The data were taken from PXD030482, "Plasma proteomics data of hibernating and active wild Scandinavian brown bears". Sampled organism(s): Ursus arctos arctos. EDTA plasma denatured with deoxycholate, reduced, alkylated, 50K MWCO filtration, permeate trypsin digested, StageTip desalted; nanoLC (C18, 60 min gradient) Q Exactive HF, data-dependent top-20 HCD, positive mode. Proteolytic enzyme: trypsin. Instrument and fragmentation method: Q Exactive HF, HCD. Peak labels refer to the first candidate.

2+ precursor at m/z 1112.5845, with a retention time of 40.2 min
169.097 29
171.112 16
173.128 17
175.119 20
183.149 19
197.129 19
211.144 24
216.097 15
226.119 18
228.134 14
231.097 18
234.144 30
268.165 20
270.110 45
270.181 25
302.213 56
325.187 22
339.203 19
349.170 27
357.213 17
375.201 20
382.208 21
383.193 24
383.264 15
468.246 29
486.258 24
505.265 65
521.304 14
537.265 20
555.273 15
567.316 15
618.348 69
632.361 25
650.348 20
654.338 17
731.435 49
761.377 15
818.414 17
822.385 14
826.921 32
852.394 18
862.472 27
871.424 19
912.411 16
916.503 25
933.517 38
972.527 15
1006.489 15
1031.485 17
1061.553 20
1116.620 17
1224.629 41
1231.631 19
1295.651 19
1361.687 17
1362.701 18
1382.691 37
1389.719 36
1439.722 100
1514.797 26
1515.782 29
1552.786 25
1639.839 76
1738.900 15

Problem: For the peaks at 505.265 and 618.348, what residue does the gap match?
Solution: The peaks are 113.083 apart, matching leucine or isoleucine (L/I) with residue mass 113.084.

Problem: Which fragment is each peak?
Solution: y2 +SK 234.144, y3 +D 349.170, y5 +GV 505.265, y6 +L 618.348, y7 +I 731.435, y8 +M 862.472, y9 +A 933.517, y10 +Q 1061.553, y11 +Y 1224.629, y12 +A 1295.651, y13 +S 1382.691, y14 +G 1439.722, y15 +L 1552.786, y16 +S 1639.839, y17 +V 1738.900, b4 357.213, b5 +E 486.258, b14 1362.701, b4-H2O 339.203, b5-H2O 468.246, b6-H2O 567.316, b7-H2O 654.338, LG internal 171.112, GSA internal 216.097, TE internal 231.097, LGV internal 270.181, ILGV internal 383.264

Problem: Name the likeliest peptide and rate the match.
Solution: AALTEVSLGSAYQAMILGVDSK
Certainty: almost certain, 99%
Other candidates: n/a